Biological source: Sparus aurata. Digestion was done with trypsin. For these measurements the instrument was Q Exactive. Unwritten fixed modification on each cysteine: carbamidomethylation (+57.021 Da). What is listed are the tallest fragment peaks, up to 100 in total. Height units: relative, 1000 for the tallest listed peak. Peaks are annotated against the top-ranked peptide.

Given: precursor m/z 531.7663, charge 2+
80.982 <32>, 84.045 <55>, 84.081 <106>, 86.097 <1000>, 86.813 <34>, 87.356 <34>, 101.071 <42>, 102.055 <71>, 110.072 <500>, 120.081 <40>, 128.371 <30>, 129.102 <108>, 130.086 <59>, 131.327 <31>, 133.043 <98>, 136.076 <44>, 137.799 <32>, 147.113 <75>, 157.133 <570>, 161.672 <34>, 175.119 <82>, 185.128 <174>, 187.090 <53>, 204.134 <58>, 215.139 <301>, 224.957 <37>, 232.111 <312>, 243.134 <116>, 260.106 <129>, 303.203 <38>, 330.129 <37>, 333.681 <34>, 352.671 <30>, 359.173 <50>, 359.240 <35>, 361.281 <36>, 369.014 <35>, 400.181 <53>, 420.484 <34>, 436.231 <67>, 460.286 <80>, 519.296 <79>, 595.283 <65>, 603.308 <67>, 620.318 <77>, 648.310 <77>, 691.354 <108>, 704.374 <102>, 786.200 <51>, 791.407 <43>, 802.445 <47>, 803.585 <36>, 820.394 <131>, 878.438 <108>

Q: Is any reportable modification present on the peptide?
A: No, none to report.

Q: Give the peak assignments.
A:
175.119	y1 +R
359.240	y3 +LA
460.286	y4 +T
620.318	y5 +C
691.354	y6 +A
820.394	y7 +E
243.134	b2 +LE
215.139	a2
330.129	EEA internal
84.045	imm(E-H2O)
86.097	imm(L/I)
102.055	imm(E)
133.043	imm(C(cam))

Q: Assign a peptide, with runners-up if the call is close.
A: LEEACTLAR
Confidence: 0.99
Lower-ranked matches: -
Likely interfering peptide: ALSSGQCVLK (2+), giving y1 147.113, b2 185.128, y4 519.296, y6 704.374, y7 791.407, y8 878.438